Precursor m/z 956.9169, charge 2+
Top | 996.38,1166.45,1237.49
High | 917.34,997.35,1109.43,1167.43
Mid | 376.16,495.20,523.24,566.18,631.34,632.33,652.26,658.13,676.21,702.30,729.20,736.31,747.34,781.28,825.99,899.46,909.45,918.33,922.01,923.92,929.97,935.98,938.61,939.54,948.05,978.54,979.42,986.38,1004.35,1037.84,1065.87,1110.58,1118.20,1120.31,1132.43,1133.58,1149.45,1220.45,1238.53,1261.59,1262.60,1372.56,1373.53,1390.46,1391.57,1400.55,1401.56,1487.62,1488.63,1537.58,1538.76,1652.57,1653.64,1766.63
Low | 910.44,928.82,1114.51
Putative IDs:
* FDYSYAGLSQEEFDNK | confident
PTMs: none
Elemental formula: C86H117N19O31
Precursor error: +1.5 ppm
Matched intensity: 87%
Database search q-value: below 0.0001
Protein: Glucose-6-phosphate isomerase (pgi, A0AAC9W4A1)
Fragment matches: 376.16 (y_3), 495.20 (b_4-H2O), 523.24 (y_4), 652.26 (y_5), 658.13 (b_5-H2O), 676.21 (b_5), 729.20 (b_6-H2O), 747.34 (b_6), 781.28 (y_6), 825.99 (y_14^2+), 899.46 (b_8-H2O), 909.45 (y_7), 910.44 (y_7 13C), 917.34 (b_8), 918.33 (b_8 13C), 948.05 (precursor-H2O^2+), 979.42 (y_8-NH3), 986.38 (b_9-H2O), 996.38 (y_8), 997.35 (y_8 13C), 1004.35 (b_9), 1109.43 (y_9), 1110.58 (y_9 13C), 1114.51 (b_10-H2O), 1132.43 (b_10), 1133.58 (b_10 13C), 1149.45 (y_10-NH3), 1166.45 (y_10), 1167.43 (y_10 13C), 1220.45 (y_11-NH3), 1237.49 (y_11), 1238.53 (y_11 13C), 1261.59 (b_11), 1262.60 (b_11 13C), 1372.56 (b_12-H2O), 1390.46 (b_12), 1391.57 (b_12 13C), 1400.55 (y_12), 1401.56 (y_12 13C), 1487.62 (y_13), 1488.63 (y_13 13C), 1537.58 (b_13), 1538.76 (b_13 13C), 1652.57 (b_14), 1653.64 (b_14 13C), 1766.63 (b_15)

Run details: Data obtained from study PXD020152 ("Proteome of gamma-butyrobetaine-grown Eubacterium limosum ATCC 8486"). Sample source (organism): Eubacterium limosum. For digestion, trypsin was used. Acquisition instrument: Orbitrap Fusion. Fragments were measured at unit resolution, so match them within 0.5 m/z.